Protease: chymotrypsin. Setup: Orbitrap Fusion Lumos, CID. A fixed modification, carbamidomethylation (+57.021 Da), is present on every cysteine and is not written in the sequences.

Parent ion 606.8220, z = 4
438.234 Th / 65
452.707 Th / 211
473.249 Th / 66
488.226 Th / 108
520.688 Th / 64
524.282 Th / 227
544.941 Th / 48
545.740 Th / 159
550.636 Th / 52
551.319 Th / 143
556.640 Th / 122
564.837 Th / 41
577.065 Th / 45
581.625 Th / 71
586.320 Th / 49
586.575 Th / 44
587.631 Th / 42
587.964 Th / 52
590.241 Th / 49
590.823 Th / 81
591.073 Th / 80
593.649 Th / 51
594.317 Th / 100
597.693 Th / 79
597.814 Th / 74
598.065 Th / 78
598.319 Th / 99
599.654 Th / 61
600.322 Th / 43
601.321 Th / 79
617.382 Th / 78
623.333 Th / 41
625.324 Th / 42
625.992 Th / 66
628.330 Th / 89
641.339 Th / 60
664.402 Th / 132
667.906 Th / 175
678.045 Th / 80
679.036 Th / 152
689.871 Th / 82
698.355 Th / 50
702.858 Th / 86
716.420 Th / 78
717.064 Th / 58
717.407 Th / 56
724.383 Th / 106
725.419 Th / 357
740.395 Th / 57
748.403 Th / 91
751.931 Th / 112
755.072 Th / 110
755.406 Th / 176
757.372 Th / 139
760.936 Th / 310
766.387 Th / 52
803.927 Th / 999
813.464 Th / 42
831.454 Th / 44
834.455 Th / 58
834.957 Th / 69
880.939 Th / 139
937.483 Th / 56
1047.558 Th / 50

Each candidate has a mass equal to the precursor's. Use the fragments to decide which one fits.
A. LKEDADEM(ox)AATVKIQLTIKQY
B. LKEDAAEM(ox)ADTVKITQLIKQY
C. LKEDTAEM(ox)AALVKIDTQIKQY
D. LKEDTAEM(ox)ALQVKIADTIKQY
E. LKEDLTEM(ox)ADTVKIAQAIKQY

Select B (LKEDAAEM(ox)ADTVKITQLIKQY).

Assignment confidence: almost certain, 99%
Fragment assignments: 438.234 y3, 452.707 b8^2, 488.226 b9^2, 544.941 b15^3, 545.740 b10^2, 551.319 y4, 556.640 y14^3, 587.631 b16^3, 587.964 b16^3 M+1, 590.823 precursor-CH4SO^4, 591.073 precursor-CH4SO^4 M+1, 599.654 y15^3, 617.382 y10^2, 623.333 y16^3, 625.324 b17^3, 628.330 b6, 664.402 y5, 667.906 y11^2, 716.420 y12-H2O^2, 725.419 y12^2, 748.403 b20^3, 751.931 y13-H2O^2, 757.372 b7, 760.936 y13^2, 766.387 b14^2, 834.455 y14^2, 834.957 y14^2 M+1, 880.939 b16^2, 937.483 b17^2